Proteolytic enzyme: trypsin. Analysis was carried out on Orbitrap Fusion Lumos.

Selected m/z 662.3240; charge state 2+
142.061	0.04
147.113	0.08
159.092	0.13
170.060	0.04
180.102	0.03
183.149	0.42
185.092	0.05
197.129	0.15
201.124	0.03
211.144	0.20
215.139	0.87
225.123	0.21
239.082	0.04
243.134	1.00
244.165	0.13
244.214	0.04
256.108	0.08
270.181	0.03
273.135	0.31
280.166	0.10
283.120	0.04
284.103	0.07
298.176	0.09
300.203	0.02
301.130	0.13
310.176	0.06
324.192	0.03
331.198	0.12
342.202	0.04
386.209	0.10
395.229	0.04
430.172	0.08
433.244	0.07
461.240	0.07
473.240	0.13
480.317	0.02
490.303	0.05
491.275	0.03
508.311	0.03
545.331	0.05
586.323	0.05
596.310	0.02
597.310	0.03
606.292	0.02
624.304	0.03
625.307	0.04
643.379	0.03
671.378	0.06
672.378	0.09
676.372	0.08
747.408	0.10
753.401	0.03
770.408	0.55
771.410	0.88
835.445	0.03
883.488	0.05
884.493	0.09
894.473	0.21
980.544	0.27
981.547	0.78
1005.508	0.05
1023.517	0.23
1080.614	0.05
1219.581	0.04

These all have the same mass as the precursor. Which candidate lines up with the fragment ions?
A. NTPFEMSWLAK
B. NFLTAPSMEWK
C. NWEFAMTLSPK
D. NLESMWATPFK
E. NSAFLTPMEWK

C, which is NWEFAMTLSPK. Matched fragment ions of the b and y series: 1 for A, 1 for B, 10 for C, 1 for D and 1 for E.

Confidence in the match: almost certain
Peak identities:
- 147.113: y1
- 159.092: immonium W
- 244.165: y2
- 273.135: a2
- 280.166: int LSP-H2O
- 283.120: b2-H2O
- 284.103: b2-NH3
- 298.176: int LSP
- 301.130: b2
- 331.198: y3
- 430.172: b3
- 545.331: y5
- 676.372: y6
- 747.408: y7
- 894.473: y8
- 1005.508: y9-H2O
- 1023.517: y9
Likely interfering peptide: ELVPLPSIYYK (2+), giving b2 243.134, y2 310.176, b3 342.202, y3 473.240, y4 586.323, y6 770.408, y7 883.488, y8 980.544